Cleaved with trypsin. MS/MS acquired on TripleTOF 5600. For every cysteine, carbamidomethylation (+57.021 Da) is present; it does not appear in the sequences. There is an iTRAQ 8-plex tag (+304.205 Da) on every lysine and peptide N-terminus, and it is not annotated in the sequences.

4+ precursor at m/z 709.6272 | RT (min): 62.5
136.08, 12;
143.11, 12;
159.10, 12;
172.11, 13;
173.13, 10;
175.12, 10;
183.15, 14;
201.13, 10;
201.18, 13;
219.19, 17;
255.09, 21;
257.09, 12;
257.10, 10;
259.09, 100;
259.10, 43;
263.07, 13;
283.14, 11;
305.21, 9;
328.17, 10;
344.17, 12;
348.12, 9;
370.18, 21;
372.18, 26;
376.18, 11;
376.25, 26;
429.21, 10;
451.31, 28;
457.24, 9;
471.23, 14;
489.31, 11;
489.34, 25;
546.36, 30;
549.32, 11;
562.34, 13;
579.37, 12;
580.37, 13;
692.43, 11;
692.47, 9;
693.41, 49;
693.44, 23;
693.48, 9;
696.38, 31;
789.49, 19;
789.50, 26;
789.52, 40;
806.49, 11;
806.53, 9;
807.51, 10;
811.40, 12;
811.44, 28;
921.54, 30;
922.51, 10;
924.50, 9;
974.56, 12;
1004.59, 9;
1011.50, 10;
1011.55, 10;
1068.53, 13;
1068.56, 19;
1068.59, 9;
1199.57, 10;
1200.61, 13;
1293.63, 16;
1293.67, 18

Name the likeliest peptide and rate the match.
AIGFIDM[+15.9949]MIDYSIANAPLQK (confidence 85%) or AIGFIDMM[+15.9949]IDYSIANAPLQK (confidence 15%)
Positional isomers that this scan does not fully resolve.

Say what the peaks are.
136.08 imm. Y | 305.21 tag ion | 376.25 b1+ | 451.31 y1+ | 489.34 b2+ | 546.36 b3+ | 579.37 y2+ | 692.47 y3+ | 693.44 b4+ | 789.52 y4+ | 921.54 b6+ | 1068.56 b7+

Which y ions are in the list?
y1, y2, y3 and y4.

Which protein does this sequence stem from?
Enoyl-[acyl-carrier-protein] reductase [NADH], chloroplastic (ENR1-3, D8KXZ8), residues 315 to 334; number of other genes with the same peptide: 3.

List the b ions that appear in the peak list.
b1, b2, b3, b4, b6 and b7.

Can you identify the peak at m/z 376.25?
The peak at m/z 376.25 is the ion b1+, which here means the first residue (A), charge 1+.